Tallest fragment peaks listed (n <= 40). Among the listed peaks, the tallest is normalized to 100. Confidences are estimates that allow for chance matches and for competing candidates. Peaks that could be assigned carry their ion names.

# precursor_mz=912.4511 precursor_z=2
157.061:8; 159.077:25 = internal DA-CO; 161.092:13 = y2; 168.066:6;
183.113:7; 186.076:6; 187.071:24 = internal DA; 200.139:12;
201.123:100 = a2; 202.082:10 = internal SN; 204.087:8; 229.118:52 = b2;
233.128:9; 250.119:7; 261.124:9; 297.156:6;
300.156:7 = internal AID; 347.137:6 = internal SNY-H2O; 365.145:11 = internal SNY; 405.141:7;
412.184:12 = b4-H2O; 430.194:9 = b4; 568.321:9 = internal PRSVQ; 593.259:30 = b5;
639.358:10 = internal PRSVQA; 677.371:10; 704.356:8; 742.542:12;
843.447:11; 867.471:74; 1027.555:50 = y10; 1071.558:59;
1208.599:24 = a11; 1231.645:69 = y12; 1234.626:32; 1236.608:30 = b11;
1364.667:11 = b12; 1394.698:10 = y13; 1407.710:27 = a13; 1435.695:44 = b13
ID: DISNYGFPRSVQAIDAA
Certainty: 0.99
Modifications: none
Monoisotopic mass: 1822.8850 Da
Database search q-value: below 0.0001
Taxon: Mus musculus
Neutral mass: 1822.888 Da
Stretches of unproven order: D1-I2, S3-N4, G6-F7, P8-V11, I14-D15

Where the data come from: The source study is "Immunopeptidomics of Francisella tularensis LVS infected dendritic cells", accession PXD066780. Data were acquired on peptides that had not been treated with a protease. Instrument used: Q Exactive.